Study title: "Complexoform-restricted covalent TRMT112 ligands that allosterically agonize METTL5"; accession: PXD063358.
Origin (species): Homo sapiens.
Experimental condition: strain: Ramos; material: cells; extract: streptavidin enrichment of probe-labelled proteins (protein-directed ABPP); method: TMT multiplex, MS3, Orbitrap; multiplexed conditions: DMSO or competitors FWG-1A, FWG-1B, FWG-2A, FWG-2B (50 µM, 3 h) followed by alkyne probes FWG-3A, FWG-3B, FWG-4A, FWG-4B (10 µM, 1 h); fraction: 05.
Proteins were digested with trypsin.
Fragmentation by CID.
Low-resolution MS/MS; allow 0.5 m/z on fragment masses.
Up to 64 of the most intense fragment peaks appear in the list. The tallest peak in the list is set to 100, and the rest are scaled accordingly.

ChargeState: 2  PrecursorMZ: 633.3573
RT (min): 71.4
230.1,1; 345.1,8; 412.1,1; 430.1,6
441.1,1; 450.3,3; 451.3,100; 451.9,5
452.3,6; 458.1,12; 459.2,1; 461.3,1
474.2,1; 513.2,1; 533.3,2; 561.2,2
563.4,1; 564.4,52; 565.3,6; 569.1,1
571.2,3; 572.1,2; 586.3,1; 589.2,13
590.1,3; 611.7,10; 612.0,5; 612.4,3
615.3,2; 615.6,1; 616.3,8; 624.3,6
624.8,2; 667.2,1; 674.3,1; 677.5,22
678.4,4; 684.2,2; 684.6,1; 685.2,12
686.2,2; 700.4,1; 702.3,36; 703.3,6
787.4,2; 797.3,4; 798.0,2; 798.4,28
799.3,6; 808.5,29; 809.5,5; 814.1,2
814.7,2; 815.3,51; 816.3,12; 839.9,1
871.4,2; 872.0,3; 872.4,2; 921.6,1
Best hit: MDLVENIK(+304.21) (confidence 90%)
PTMs: a TMTpro tag on K8 | Elemental formula: C49[13C]7H97N11[15N]2O17S | Error: -1.7 ppm | Share of listed intensity explained: 63% | Cleavages seen: 3 of 7 | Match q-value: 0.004 | Protein's organism: Homo sapiens | Observed mass: 1264.700 Da | Order not shown by the fragments: M1-E5
Fragment ions:
| m/z | ion |
|---|---|
| 451.3 | y1 |
| 564.4 | y2 |
| 565.3 | y2 iso1 |
| 678.4 | y3 |
| 684.2 | b6-H2O |
| 685.2 | b6-NH3 |
| 686.2 | b6-NH3 iso1 |
| 702.3 | b6 |
| 703.3 | b6 iso1 |
| 787.4 | a7 |
| 797.3 | b7-H2O |
| 798.4 | b7-NH3 |
| 799.3 | b7-NH3 iso1 |
| 815.3 | b7 |
| 816.3 | b7 iso1 |